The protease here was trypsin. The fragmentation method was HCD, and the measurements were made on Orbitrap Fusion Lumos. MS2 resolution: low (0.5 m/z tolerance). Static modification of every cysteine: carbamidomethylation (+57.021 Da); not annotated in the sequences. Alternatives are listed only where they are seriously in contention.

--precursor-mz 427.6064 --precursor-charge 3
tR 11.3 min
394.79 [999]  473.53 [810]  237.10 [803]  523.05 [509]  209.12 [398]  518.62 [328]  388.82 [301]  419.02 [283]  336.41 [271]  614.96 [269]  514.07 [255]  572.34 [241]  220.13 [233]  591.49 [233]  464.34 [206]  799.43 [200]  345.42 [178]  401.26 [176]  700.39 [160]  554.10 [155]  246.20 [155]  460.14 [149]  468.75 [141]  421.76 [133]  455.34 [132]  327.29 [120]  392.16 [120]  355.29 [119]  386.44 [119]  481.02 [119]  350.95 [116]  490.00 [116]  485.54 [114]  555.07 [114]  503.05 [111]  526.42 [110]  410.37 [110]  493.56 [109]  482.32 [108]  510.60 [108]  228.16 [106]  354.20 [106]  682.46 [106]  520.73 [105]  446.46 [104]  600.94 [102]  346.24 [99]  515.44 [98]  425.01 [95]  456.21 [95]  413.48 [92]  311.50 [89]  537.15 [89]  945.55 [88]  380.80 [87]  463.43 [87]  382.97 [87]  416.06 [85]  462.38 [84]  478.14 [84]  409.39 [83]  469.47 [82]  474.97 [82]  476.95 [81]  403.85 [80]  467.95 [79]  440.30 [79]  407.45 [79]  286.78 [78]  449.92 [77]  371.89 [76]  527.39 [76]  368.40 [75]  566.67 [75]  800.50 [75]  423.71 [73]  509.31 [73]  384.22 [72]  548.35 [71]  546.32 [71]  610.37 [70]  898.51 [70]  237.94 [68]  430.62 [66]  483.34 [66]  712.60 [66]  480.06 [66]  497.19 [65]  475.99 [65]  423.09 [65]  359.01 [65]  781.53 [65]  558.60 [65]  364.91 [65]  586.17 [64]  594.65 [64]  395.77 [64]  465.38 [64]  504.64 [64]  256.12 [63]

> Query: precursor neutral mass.
The expression (m/z − 1.00728) × 3 evaluates to 1279.797 Da.

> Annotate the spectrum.
mz,ion
209.12,a2
237.10,b2
246.20,y2
327.29,y3-H2O
345.42,y3
350.95,y6^2+
355.29,b7^2+
394.79,y11^3+
401.26,y7^2+
455.34,y4-H2O
468.75,b9^2+
473.53,y9^2+ or y4
518.62,b10^2+
523.05,y10^2+
572.34,y5
591.49,y11^2+
700.39,y6
945.55,y9

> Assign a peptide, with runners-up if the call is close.
VHVSGTKVKVVK
Conf.: 99%
Other contenders: none

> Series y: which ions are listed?
y2, y3, y5, y6, y7, y9, y10 and y11.